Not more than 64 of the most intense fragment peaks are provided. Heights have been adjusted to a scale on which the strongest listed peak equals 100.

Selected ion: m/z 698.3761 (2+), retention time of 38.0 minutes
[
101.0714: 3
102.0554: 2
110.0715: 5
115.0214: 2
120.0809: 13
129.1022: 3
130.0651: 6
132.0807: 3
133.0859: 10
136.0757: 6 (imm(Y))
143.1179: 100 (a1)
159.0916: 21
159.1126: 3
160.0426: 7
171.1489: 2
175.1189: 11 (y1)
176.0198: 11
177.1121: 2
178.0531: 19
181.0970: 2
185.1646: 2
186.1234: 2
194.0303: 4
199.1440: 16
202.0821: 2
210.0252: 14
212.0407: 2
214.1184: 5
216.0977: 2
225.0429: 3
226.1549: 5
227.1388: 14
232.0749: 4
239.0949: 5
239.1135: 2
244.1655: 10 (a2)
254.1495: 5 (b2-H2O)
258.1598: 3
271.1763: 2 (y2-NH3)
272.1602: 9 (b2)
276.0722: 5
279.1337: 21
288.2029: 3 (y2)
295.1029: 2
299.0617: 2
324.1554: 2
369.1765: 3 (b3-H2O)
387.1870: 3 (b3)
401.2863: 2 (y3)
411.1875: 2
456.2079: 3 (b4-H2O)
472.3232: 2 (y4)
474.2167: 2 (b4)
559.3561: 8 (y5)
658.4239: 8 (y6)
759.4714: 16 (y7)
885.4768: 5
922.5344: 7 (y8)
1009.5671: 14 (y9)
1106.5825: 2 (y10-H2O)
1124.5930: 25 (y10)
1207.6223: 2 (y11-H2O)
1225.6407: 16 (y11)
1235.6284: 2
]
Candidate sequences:
* [Carbamidomethyl]-LTDSYTVSAILR, probability 80%
Measured neutral mass: 1394.738 Da

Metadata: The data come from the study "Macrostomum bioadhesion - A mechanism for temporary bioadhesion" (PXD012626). The sample was taken from Macrostomum lignano. The sample: strain: DV1; material: adhesive footprints. The digesting enzyme was trypsin. The measurements used Q Exactive as the mass spectrometer and HCD for fragmentation.